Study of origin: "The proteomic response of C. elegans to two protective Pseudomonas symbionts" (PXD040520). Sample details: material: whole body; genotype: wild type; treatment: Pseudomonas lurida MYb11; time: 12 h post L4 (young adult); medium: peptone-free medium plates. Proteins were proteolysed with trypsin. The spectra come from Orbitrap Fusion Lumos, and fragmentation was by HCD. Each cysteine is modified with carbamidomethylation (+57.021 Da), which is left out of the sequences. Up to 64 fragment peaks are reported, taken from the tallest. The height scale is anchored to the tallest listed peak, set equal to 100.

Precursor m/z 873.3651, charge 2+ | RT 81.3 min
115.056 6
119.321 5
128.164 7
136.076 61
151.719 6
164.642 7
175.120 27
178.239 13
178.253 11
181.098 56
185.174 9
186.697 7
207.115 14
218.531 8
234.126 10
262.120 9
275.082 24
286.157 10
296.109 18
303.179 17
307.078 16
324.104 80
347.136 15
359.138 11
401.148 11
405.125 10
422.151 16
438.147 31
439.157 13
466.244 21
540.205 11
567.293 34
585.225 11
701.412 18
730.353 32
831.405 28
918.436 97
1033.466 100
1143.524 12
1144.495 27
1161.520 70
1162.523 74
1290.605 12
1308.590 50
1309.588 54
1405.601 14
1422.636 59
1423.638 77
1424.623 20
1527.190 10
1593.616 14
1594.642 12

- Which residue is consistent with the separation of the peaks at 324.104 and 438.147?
  The interval measures 114.043 and matches asparagine (N), residue mass 114.043.

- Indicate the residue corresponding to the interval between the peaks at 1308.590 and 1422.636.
  Taking the difference yields 114.046, in agreement with asparagine (N), residue mass 114.043.

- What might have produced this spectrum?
  YCNFQDSTYTYQR (very strong)

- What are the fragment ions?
    175.120 y1 +R
  303.179 y2 +Q
  466.244 y3 +Y
  567.293 y4 +T
  730.353 y5 +Y
  831.405 y6 +T
  918.436 y7 +S
  1033.466 y8 +D
  1161.520 y9 +Q
  1308.590 y10 +F
  1422.636 y11 +N
  324.104 b2 +YC
  438.147 b3 +N
  1143.524 y9-H2O
  1144.495 y9-NH3
  1405.601 y11-NH3
  296.109 a2
  234.126 internal NF-CO
  262.120 internal NF
  275.082 internal CN
  422.151 internal CNF
  136.076 imm(Y)
  1162.523 y9+i
  1309.588 y10+i
  1423.638 y11+i

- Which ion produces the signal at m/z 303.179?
  m/z 303.179 is y2: the last 2 residues (QR), charge 1+.